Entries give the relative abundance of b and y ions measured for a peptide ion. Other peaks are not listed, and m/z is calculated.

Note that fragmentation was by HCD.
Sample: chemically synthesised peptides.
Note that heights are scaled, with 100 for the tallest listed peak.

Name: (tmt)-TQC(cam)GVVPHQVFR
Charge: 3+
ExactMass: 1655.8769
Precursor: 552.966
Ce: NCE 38
mz: [175.119,322.187,331.218,343.690,392.217,421.256,459.276,549.314,619.307,668.356,676.329,686.373,775.397,783.426,874.465,882.494,1038.584]
rel_int: [23,5,7,32,18,9,15,34,13,2,82,26,57,100,19,10,2]
ion: ["y1","y2","b1","y5++","y6++","y3","b2","y4","b3","b10++","b4","y5","b5","y6","b6","y7","y9"]

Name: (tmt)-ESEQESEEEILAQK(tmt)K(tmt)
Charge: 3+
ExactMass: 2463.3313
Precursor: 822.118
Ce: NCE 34
mz: [359.213,367.270,376.276,431.300,446.245,466.818,523.360,575.287,579.902,644.424,703.346,708.945,733.534,773.466,816.982,832.389,861.592,881.504,919.421,932.629,945.533,1010.054,1045.039,1045.713,1048.463,1053.570,1158.797,1177.506,1287.840,1306.548,1419.632]
rel_int: [78,20,95,29,33,62,66,71,64,35,60,34,51,14,28,94,63,12,37,100,15,10,19,58,36,37,16,31,10,52,13]
ion: ["b1","y2++","y1","y3++","b2","y4++","y5++","b3","y6++","y7++","b4","y8++","y2","y9++","y10++","b5","y3","y11++","b6","y4","y12++","y13++","b14++","y5","b7","y14++","y6","b8","y7","b9","b10"]

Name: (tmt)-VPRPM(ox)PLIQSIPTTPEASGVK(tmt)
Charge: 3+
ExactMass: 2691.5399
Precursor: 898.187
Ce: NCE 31
mz: [329.239,376.276,458.769,475.344,509.293,518.812,532.366,575.354,608.343,619.398,639.384,664.885,682.900,690.435,739.442,819.477,838.492,889.016,916.530,1002.063,1017.578,1037.582,1118.625,1134.135,1149.702,1182.661,1215.678,1277.760,1328.762,1364.792,1415.794,1477.876,1777.024]
rel_int: [8,13,23,4,10,2,12,6,44,19,13,4,58,15,81,6,10,17,83,4,12,2,10,4,4,6,100,2,2,8,4,29,4]
ion: ["b1","y1","y7++","y2","y8++","b7++","y3","b8++","y10++","y4","b9++","y11++","b10++","y5","b11++","y6","b13++","b14++","y7","b16++","y8","b17++","y9","y19++","b8","y20++","y10","b9","y11","b10","y12","b11","b14"]

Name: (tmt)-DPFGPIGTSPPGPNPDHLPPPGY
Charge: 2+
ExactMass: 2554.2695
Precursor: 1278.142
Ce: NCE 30
mz: [336.155,345.197,433.208,530.261,589.318,643.345,646.340,780.404,856.477,913.498,956.973,992.484,1013.515,1014.546,1062.042,1101.578,1106.047,1110.568,1187.605,1260.601,1454.706,1563.800,1775.880,1912.939]
rel_int: [8,19,27,100,4,3,5,2,6,2,34,2,49,7,10,15,4,2,2,3,5,5,2,4]
ion: ["y3","b1","y4","y5","b3","y6","b4","y7","b6","b7","b17++","y9","b18++","b8","b19++","b9","y22++","b20++","b22++","y12","y14","b14","b16","b17"]

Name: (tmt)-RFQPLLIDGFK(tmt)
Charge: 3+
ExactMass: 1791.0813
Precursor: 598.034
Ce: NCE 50
mz: [193.639,267.173,331.203,376.276,379.729,386.271,436.271,492.813,523.344,533.340,580.366,606.869,661.398,695.393,758.451,808.477,871.535,921.561,984.619,1212.730]
rel_int: [47,15,61,58,100,34,29,5,12,76,56,2,31,27,12,8,19,2,5,2]
ion: ["b1++","b2++","b3++","y1","b4++","b1","b5++","b6++","y2","b2","y3","b8++","b3","y4","b4","y5","b5","y6","b6","b8"]

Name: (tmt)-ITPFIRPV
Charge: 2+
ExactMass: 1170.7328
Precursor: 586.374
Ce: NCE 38
mz: [215.139,343.254,364.726,371.240,444.302,479.308,484.324,527.834,631.393,688.423,728.445,801.507,829.493,957.608]
rel_int: [84,67,1,7,66,100,5,4,2,63,40,25,39,1]
ion: ["y2","b1","y6++","y3","b2","b6++","y4","b7++","y5","b4","y6","b5","y7","b6"]

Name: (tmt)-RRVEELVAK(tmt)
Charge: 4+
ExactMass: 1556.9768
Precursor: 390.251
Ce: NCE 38
mz: [257.499,271.690,300.514,321.224,338.208,376.276,385.745,447.313,450.267,506.809,546.381,556.343,899.526]
rel_int: [25,3,43,2,7,50,23,80,100,17,5,2,1]
ion: ["b4+++","b2++","b5+++","b3++","b6+++","y1","b4++","y2","b5++","b6++","y3","b7++","b5"]

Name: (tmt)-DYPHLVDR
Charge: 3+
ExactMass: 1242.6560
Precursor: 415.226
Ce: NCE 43
mz: [175.119,290.146,320.182,345.197,368.709,371.690,389.214,502.298,508.260,605.313,639.357,736.410]
rel_int: [56,6,6,100,1,3,14,18,57,4,4,1]
ion: ["y1","y2","y5++","b1","y6++","b4++","y3","y4","b2","b3","y5","y6"]

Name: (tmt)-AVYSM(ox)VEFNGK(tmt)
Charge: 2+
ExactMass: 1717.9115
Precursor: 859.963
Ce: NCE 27
mz: [301.207,376.276,400.276,433.297,547.340,563.339,650.371,694.409,797.406,823.451,896.475,922.520,1025.517,1069.555,1156.587,1172.586,1319.650]
rel_int: [59,25,100,36,30,44,31,38,20,52,22,26,18,13,17,16,34]
ion: ["b1","y1","b2","y2","y3","b3","b4","y4","b5","y5","b6","y6","b7","y7","y8","b8","y9"]

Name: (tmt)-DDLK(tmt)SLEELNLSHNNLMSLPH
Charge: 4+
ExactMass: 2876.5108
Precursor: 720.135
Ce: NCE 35
mz: [156.077,253.130,345.197,366.214,453.246,460.224,465.787,509.303,531.761,565.845,575.277,584.286,630.366,651.695,689.709,694.887,727.723,751.429,765.418,808.451,809.098,811.413,838.109,864.993,875.803,908.509,925.456,1062.515]
rel_int: [45,100,3,5,4,12,9,6,6,9,4,4,19,11,36,44,89,24,74,64,17,5,23,24,4,35,6,4]
ion: ["y1","y2","b1","y3","y4","b2","b4++","b5++","y9++","b6++","y10++","y5","b7++","b13+++","b14+++","b8++","b15+++","b9++","b16+++","b10++","b17+++","y7","b18+++","b11++","b19+++","b12++","y8","y9"]

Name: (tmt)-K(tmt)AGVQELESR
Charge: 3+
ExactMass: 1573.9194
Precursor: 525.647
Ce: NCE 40
mz: [175.119,262.151,294.218,329.736,358.247,391.194,407.781,471.810,504.278,536.332,587.428,592.874,633.320,657.395,700.911,715.487,761.379,814.555,860.447,917.469,942.614,988.506,1071.656]
rel_int: [46,72,12,8,28,5,29,46,23,100,5,25,10,22,11,5,14,4,5,14,3,21,3]
ion: ["y1","y2","b1++","b2++","b3++","y3","b4++","b5++","y4","b6++","b1","b7++","y5","b8++","b9++","b3","y6","b4","y7","y8","b5","y9","b6"]

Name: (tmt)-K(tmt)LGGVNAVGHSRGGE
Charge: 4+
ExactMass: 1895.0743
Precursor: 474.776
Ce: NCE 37
mz: [148.060,294.218,321.651,350.162,350.760,379.270,399.696,407.781,418.204,457.315,505.237,514.337,549.855,570.281,599.390,627.900,642.295,699.317,798.385]
rel_int: [2,2,9,6,1,3,2,23,2,32,18,100,36,3,3,4,8,42,5]
ion: ["y1","b1++","y6++","y7++","b2++","b3++","y8++","b4++","y4","b5++","y5","b6++","b7++","y12++","b8++","b9++","y6","y7","y8"]

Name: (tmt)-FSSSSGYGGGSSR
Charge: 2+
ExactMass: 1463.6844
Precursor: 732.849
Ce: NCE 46
mz: [175.119,260.627,262.151,377.239,463.226,464.271,520.247,551.303,638.335,683.311,725.367,740.332,782.388,827.364,914.396,1001.428,1002.473,1088.460]
rel_int: [100,5,19,31,9,19,11,21,14,6,25,14,39,10,7,10,8,7]
ion: ["y1","y6++","y2","b1","y5","b2","y6","b3","b4","y7","b5","y8","b6","y9","y10","y11","b8","y12"]